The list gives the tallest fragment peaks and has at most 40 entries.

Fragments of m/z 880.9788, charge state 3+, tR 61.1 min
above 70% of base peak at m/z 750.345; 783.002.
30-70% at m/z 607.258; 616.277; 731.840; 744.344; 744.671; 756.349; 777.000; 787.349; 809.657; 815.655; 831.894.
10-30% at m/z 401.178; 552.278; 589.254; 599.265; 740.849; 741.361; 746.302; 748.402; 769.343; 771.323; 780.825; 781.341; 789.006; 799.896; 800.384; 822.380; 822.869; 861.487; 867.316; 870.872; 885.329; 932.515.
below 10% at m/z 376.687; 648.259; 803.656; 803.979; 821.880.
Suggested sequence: ERDHS[Phospho]PT[Phospho]PS[Phospho]VFNS[Phospho]DEERYR
Conf.: 75%
Next best: none of these (25%)
Measured neutral mass: 2639.915 Da
Marked peaks: 607.258 is b5-H3PO4; 780.825 is y12-H3PO4++; 885.329 is b7-H3PO4; 599.265 is y9-H3PO4++; 401.178 is b3; 648.259 is y9++; 376.687 is y5++

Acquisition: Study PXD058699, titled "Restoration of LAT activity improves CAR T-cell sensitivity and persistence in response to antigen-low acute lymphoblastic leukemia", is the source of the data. Taxon: Homo sapiens. Experimental condition: strain: Jurkat (CD22BBz CAR clone) co-incubated with NALM6; material: cells; time: 15 min co-incubation; extract: phosphopeptides (TiO2 and Fe-NTA enrichment); fraction: high pH fraction 5. The peptides come from proteins digested with trypsin. The instrument was Q Exactive HF-X, and the fragmentation method was HCD.